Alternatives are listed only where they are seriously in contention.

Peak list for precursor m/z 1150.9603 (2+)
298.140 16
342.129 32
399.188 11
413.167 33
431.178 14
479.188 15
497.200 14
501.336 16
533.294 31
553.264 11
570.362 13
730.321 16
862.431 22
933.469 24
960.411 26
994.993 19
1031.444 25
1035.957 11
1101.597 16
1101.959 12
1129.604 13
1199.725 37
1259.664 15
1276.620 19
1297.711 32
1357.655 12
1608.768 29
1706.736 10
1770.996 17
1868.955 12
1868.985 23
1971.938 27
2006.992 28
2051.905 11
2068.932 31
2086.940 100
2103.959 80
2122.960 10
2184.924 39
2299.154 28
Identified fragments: 497.200 = b6-H3PO4; 533.294 = y5; 862.431 = y8-H3PO4; 933.469 = y9-H3PO4; 960.411 = y8; 1031.444 = y9; 1101.959 = precursor-H3PO4++; 1259.664 = y12-H3PO4; 1357.655 = y12; 1608.768 = y15-H3PO4; 1706.736 = y15
Candidates:
1. DGPS[Phospho]SAPAT[Phospho]PTKAPYS[Phospho]PTTSK [45%]
2. DGPSS[Phospho]APAT[Phospho]PTKAPYS[Phospho]PTTSK [40%]
Observed mass: 2299.906 Da

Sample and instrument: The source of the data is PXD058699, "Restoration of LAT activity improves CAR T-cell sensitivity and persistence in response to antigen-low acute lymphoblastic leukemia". The sample comes from Homo sapiens. For digestion, trypsin was used. Tandem mass spectra were obtained on Q Exactive HF-X. These are deconvoluted peaks, so an ion of higher charge, the precursor included, can appear at its 1+ m/z.